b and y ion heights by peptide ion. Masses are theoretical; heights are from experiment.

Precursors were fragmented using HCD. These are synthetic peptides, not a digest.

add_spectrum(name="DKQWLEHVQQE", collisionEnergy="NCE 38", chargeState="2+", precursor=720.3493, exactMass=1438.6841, masses=[148.060,244.129,276.119,372.188,404.178,469.230,503.246,518.764,558.267,640.305,671.351,769.348,800.394,882.432,937.453,1036.521,1068.511], heights=[62,100,32,90,14,20,6,3,14,28,9,8,13,6,20,10,6], label=["y1","b2","y2","b3","y3","b7^2+","y4","b8^2+","b4","y5","b5","y6","b6","y7","b7","b8","y8"])

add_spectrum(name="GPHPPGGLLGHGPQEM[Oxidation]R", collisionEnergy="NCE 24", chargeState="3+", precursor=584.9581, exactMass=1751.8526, masses=[155.081,175.119,292.140,322.154,338.658,367.169,389.193,435.698,464.209,486.246,510.772,520.751,539.283,600.289,634.314,651.839,676.308,682.841,713.373,716.360,731.367,733.330,789.878,799.896,826.457,870.389,883.478,927.410,1020.537], heights=[1,1,30,4,1,2,2,5,2,1,11,1,9,1,2,1,6,12,1,7,100,13,1,7,2,1,5,2,1], label=["b2","y1","b3","y2","y5^2+","y6^2+","b4","y7^2+","y8^2+","b5","b11^2+","y9^2+","b12^2+","b7","y12^2+","b14^2+","y5","y13^2+","b8","b15^2+","y14^2+","y6","b16^2+","y15^2+","b9","y7","b10","y8","b11"])

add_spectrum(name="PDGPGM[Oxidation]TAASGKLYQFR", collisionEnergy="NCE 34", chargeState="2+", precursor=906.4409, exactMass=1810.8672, masses=[175.119,213.087,270.108,322.187,450.246,613.309,726.393,771.890,800.401,911.510,998.542,1069.579,1140.616,1241.664], heights=[40,18,22,19,13,23,35,12,29,48,77,100,78,80], label=["y1","b2","b3","y2","y3","y4","y5","y14^2+","y15^2+","y7","y8","y9","y10","y11"])

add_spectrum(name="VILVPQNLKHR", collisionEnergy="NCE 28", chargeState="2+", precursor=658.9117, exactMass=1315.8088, masses=[175.119,213.160,312.178,326.244,398.233,425.312,446.759,496.293,552.835,609.378,650.424,667.400,795.458,877.551,892.511,991.580,1104.664], heights=[4,32,4,59,1,9,41,12,12,4,2,2,2,1,100,9,13], label=["y1","b2","y2","b3","y6^2+","b4","y7^2+","y8^2+","y9^2+","y10^2+","b6","y5","y6","b8","y7","y8","y9"])

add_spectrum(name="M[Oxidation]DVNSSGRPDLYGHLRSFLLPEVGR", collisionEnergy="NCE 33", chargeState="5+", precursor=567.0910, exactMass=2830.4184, masses=[175.119,232.140,263.070,279.156,331.209,335.698,362.138,460.251,557.304,670.388,683.658,721.353,740.923,757.078,786.089,824.103,936.510,1024.984,1081.526], heights=[6,5,13,55,27,2,11,28,100,3,10,7,3,5,7,7,3,5,4], label=["y1","y2","b2","y5^2+","y3","y6^2+","b3","y4","y5","y6","b18^3+","b19^3+","y13^2+","y20^3+","y21^3+","y22^3+","y16^2+","b18^2+","b19^2+"])

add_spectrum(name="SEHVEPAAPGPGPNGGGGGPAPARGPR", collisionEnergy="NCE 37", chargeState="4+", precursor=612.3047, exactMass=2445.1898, masses=[175.119,217.082,242.145,272.172,327.196,329.193,340.156,354.141,375.674,411.193,411.241,439.751,439.897,453.209,458.904,468.262,491.255,496.773,510.262,525.284,536.757,542.613,553.794,566.292,582.252,610.816,622.322,653.384,659.342,687.853,736.379,750.342,764.890,813.416,821.379,848.935,878.495,884.453,975.453,992.538,1049.560,1106.581,1129.527,1220.624], heights=[4,1,1,2,2,7,6,53,3,5,5,3,28,39,6,8,66,15,18,28,1,36,85,2,74,59,1,3,100,96,58,26,67,31,42,1,1,1,10,1,1,1,2,1], label=["y1","b2","y7^3+","y2","y6^2+","y3","b6^2+","b3","b7^2+","b8^2+","y8^2+","y9^2+","y15^3+","b4","y16^3+","y10^2+","y17^3+","y11^2+","y18^3+","y12^2+","b11^2+","y19^3+","y13^2+","y20^3+","b5","y14^2+","y22^3+","y6","y15^2+","y16^2+","y17^2+","b7","y18^2+","y19^2+","b8","y20^2+","y9","y21^2+","b10","y11","y12","y13","b12","y14"])

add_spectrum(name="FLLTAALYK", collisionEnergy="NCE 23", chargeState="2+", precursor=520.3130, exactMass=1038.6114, masses=[147.113,261.160,310.176,374.244,390.237,423.260,446.779,475.292,494.297,565.334,666.382,779.466,892.550], heights=[3,67,2,8,5,2,2,2,5,9,37,100,8], label=["y1","b2","y2","b3","y7^2+","y3","y8^2+","b4","y4","y5","y6","y7","y8"])

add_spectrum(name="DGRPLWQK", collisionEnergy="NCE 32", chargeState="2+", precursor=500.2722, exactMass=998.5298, masses=[147.113,173.056,270.150,275.171,329.157,336.197,363.190,414.248,426.210,427.219,442.759,461.251,539.294,574.335,671.388,725.373,853.432], heights=[50,2,1,14,32,2,18,2,5,10,56,11,67,1,19,100,58], label=["y1","b2","b5^2+","y2","b3","y5^2+","b6^2+","y6^2+","b4","b7^2+","y7^2+","y3","b5","y4","y5","b6","b7"])

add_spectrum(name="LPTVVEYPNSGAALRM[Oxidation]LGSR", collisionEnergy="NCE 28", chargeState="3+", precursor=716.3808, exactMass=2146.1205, masses=[175.119,211.144,312.192,411.260,510.329,639.371,673.354,754.886,802.435,819.407,868.941,918.475,968.999,1017.525], heights=[5,24,20,17,13,9,74,53,4,86,100,38,53,9], label=["y1","b2","b3","b4","b5","b6","y13^2+","y14^2+","b7","y15^2+","y16^2+","y17^2+","y18^2+","y19^2+"])

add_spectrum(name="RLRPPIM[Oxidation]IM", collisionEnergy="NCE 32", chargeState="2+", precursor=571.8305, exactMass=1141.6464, masses=[150.058,263.142,367.245,410.178,426.294,440.763,497.305,717.367,986.553], heights=[70,74,70,32,81,61,57,100,43], label=["y1","y2","b6^2+","y3","b3","b7^2+","b8^2+","y6","y8"])

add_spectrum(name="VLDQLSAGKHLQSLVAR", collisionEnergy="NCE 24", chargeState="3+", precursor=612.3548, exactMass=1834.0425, masses=[123.582,175.119,213.160,328.187,393.745,456.245,458.309,462.275,525.291,545.341,554.833,569.329,581.833,590.352,633.867,645.862,656.361,673.399,690.410,745.920,754.439,811.952,830.973,868.494,923.542], heights=[1,3,25,8,3,10,2,5,9,8,8,9,6,17,84,6,3,9,40,8,19,100,2,10,3], label=["y2^2+","y1","b2","b3","y7^2+","b4","y4","y8^2+","b10^2+","y5","y10^2+","b5","b11^2+","y11^2+","y12^2+","b12^2+","b6","y6","y13^2+","b14^2+","y14^2+","y15^2+","b16^2+","y16^2+","y8"])

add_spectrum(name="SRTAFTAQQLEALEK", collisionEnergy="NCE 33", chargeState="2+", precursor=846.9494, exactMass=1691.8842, masses=[147.113,244.140,276.155,345.188,368.193,389.239,416.225,432.222,460.277,496.251,552.793,563.294,589.319,617.315,652.833,664.341,702.403,709.375,735.378,773.897,803.433,830.462,863.437,958.520,991.496,1029.557,1104.580,1130.605,1233.622,1277.674,1304.659,1417.743,1449.758,1546.786], heights=[61,9,65,6,9,53,10,30,73,68,49,30,30,41,24,27,16,3,47,2,2,9,69,9,78,12,42,10,100,16,92,53,5,49], label=["y1","b2","y2","b3","b7^2+","y3","b4","b8^2+","y4","b9^2+","b10^2+","b5","y5","b11^2+","b12^2+","b6","y6","b13^2+","b7","b14^2+","y14^2+","y7","b8","y8","b9","y9","b10","y10","b11","y11","b12","b13","y13","b14"])

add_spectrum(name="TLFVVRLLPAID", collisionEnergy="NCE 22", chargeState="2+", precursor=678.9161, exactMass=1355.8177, masses=[134.045,215.139,247.129,318.166,358.726,362.207,415.219,448.782,461.276,471.810,498.316,520.337,528.303,555.855,560.344,571.850,612.397,628.392,641.387,716.445,797.488,829.529,896.556,942.614,995.625,1039.666,1110.703,1142.693,1223.787], heights=[1,17,19,1,1,7,100,1,3,5,1,5,3,14,1,1,5,1,1,1,1,2,4,40,2,1,11,6,1], label=["y1","b2","y2","y3","b6^2+","b3","y4","y8^2+","b4","b8^2+","y9^2+","b9^2+","y5","b10^2+","b5","y10^2+","b11^2+","y11^2+","y6","b6","y7","b7","y8","b8","y9","b9","b10","y10","b11"])

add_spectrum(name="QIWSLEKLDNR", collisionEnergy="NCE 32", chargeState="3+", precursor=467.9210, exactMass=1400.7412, masses=[175.119,242.150,289.162,323.188,404.189,444.251,487.767,517.273,580.807,645.368,774.410], heights=[100,22,90,11,37,9,28,53,25,50,37], label=["y1","b2","y2","y5^2+","y3","y7^2+","y8^2+","y4","y9^2+","y5","y6"])